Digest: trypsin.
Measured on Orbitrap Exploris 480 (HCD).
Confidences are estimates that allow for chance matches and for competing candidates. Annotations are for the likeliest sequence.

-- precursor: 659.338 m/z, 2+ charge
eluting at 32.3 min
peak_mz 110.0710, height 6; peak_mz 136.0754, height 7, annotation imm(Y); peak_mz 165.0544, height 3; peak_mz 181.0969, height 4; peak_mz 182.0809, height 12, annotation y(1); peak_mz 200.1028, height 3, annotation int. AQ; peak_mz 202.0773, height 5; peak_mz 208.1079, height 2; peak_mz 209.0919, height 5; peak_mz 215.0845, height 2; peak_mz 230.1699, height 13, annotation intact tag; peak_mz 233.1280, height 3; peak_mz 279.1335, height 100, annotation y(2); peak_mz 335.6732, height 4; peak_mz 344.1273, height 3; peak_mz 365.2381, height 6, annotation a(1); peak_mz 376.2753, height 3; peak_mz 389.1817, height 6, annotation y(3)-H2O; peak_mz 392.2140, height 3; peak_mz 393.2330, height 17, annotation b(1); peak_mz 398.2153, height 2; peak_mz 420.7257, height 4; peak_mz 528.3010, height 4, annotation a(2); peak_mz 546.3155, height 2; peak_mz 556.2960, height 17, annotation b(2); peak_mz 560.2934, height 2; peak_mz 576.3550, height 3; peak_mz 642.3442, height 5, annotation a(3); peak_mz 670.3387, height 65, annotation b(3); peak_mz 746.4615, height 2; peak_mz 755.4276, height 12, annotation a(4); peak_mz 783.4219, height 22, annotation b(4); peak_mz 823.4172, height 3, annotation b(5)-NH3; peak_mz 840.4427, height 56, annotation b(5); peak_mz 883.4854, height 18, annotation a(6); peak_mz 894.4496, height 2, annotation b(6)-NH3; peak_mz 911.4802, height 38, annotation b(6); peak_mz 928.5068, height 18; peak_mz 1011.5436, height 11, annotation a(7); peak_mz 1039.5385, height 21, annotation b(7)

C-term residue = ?
Tyrosine, Y.

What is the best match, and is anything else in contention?
(tmt)-YYNLGAQPY, probability 99%

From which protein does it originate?
T9SS type A sorting domain-containing protein (EU348_14810, A0A411DPX4, Chryseobacterium indologenes), residues 417 to 425; it is shared, with other genes numbering 1.